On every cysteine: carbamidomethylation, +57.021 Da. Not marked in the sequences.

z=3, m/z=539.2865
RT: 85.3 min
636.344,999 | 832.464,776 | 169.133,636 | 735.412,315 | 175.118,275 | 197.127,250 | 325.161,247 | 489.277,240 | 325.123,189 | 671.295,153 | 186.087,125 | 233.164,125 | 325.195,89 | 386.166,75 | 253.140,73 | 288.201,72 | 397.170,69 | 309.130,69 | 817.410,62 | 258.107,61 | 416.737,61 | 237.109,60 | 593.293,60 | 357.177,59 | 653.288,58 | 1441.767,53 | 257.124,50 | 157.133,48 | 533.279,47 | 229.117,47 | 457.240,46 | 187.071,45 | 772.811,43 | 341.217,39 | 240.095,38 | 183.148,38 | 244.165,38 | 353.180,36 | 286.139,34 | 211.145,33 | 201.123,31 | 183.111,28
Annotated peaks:
* 175.118 = y1 +R
* 489.277 = y4 +NTV
* 636.344 = y5 +F
* 735.412 = y6 +V
* 832.464 = y7 +P
* 416.737 = y7(2+)
* 257.124 = b3 +AGQ
* 386.166 = b4 +E
* 671.295 = b7 +VEG
* 240.095 = b3-NH3
* 653.288 = b7-H2O
* 533.279 = parent-H2O(3+)
* 169.133 = internal-PV-CO
* 183.111 = internal-TV-H2O
* 183.148 = internal-IP-CO
* 186.087 = internal-GQ
* 187.071 = internal-EG
* 197.127 = internal-PV
* 201.123 = internal-TV
* 211.145 = internal-IP
* 229.117 = internal-EV
* 258.107 = internal-QE
* 286.139 = internal-VEG
* 357.177 = internal-QEV
Peptide call: AGQEVEGIPVFNTVR, confident, 99%
PTMs: none; Molecular formula: C71H114N20O23; Share of listed intensity explained: 76%; Bond coverage: 8 of 14; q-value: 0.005

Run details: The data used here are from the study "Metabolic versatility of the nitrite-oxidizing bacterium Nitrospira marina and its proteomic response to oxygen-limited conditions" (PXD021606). organism=Nitrospira marina Nb-295. Recorded for this sample: strain: Nb-295; material: cells. Proteolysis: trypsin. The mass spectrometer was Q Exactive.